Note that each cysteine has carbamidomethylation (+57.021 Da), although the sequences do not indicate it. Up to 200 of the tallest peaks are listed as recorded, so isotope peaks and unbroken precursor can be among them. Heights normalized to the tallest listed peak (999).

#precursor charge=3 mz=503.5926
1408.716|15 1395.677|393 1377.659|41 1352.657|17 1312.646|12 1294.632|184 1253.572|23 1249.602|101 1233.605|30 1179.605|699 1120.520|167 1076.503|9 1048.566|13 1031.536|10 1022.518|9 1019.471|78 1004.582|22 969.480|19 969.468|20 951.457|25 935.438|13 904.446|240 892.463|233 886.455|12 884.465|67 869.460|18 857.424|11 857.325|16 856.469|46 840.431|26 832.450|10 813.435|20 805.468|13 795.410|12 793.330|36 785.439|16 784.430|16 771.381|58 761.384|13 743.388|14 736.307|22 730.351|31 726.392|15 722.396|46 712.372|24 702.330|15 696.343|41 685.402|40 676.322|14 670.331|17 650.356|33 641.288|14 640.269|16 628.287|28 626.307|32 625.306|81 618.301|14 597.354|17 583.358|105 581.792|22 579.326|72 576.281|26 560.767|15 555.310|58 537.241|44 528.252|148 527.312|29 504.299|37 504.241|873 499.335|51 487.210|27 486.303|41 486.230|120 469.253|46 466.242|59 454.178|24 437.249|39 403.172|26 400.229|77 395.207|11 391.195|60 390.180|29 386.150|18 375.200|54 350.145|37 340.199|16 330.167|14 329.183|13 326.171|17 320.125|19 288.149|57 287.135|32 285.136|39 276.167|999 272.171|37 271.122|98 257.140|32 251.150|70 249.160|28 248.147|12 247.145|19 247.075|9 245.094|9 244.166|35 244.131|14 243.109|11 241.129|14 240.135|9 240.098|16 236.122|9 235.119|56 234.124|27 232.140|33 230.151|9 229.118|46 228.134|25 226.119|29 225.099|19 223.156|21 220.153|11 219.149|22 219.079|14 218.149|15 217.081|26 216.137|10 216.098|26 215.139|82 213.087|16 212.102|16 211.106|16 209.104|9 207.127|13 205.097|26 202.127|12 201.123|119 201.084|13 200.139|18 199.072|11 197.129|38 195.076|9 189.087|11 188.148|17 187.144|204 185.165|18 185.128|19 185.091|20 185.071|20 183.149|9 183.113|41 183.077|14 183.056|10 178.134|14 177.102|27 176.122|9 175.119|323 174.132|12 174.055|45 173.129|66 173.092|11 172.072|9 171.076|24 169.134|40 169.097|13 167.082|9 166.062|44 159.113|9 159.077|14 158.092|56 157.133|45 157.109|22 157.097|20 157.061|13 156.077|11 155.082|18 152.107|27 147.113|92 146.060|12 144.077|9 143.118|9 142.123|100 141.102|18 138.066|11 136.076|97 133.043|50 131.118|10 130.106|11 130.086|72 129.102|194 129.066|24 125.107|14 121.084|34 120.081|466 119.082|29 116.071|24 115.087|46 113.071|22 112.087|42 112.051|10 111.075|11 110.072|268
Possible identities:
1) ITDMRPVAPHDTR (confidence 99%)
Chemical formula: C63H105N21O20S; Theoretical neutral mass: 1507.7565 Da; Matched intensity: 42%; Cleavages seen: 12 of 12; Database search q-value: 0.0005
Matched peaks:
| m/z | ion |
|---|---|
| 175.119 | y(1) |
| 276.167 | y(2) |
| 391.195 | y(3) |
| 528.252 | y(4) |
| 625.306 | y(5) |
| 696.343 | y(6) |
| 795.410 | y(7) |
| 892.463 | y(8) |
| 1048.566 | y(9) |
| 1179.605 | y(10) |
| 1294.632 | y(11) |
| 1395.677 | y(12) |
| 215.139 | b(2) |
| 330.167 | b(3) |
| 813.435 | b(7) |
| 884.465 | b(8) |
| 1233.605 | b(11) |
| 157.109 | y(1)-H2O |
| 158.092 | y(1)-NH3 |
| 1031.536 | y(9)-NH3 |
| 581.792 | y(10)-NH3²⁺ |
| 1377.659 | y(12)-H2O |
| 197.129 | b(2)-H2O |
| 187.144 | a(2) |
| 785.439 | a(7) |
| 856.469 | a(8) |
| 141.102 | internal AP-CO |
| 169.097 | internal AP |
| 189.087 | internal TD-CO |
| 199.072 | internal TD-H2O |
| 217.081 | internal TD |
| 219.079 | internal DM-CO |
| 235.119 | internal PH |
| 247.075 | internal DM |
| 288.149 | internal MR |
| 350.145 | internal PHD |
| 110.072 | Imm-H |
| 112.087 | Imm-R-NH3 |
| 111.075 | Imm-H M+1 |
| 176.122 | y(1) M+1 |
| 188.148 | a(2) M+1 |
| 236.122 | internal PH M+1 |
| 626.307 | y(5) M+1 |

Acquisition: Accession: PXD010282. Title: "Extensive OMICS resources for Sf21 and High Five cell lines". Species listed for the study: Spodoptera frugiperda and Trichoplusia ni. Conditions of this sample: strain: Sf21; material: cells; extract: tryptic peptides, high pH reversed-phase prefractionated; method: MaxQuant Andromeda peak list, HCD FTMS. Proteins were cut into peptides with trypsin. Fragment peaks have been charge-reduced to 1+ wherever their charge could be determined.